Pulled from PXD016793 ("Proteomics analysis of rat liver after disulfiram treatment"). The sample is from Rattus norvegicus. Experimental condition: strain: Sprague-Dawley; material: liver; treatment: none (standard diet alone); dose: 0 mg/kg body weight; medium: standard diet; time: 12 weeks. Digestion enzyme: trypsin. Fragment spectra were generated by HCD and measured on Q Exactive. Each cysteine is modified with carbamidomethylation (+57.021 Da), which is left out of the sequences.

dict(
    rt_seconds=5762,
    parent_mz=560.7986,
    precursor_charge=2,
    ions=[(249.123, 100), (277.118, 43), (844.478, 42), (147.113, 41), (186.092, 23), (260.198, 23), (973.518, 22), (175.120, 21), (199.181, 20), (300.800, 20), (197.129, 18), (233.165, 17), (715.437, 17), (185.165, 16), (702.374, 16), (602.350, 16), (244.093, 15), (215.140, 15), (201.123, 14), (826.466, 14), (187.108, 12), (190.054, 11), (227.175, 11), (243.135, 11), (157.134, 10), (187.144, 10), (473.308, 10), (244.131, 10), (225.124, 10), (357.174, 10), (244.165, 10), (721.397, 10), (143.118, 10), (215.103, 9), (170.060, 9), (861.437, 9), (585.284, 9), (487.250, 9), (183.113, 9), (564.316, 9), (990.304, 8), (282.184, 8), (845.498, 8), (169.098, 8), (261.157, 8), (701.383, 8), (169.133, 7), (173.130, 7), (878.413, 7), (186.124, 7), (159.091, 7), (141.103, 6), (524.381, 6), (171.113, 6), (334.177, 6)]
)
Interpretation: FEELENVLK
Probability: 0.99
PTMs: none
Calculated mass: 1119.5812 Da
Precursor error: +1.3 ppm
Share of listed intensity explained: 41%
Species: Rattus norvegicus
Measured neutral mass: 1119.583 Da
Order not fixed by the main ion series: N6-V7
Peaks accounted for: 147.113 = y1 | 249.123 = a2 | 260.198 = y2 | 277.118 = b2 | 357.174 = LEN internal | 473.308 = y4 | 602.350 = y5 | 715.437 = y6 | 826.466 = y7-H2O | 844.478 = y7 | 973.518 = y8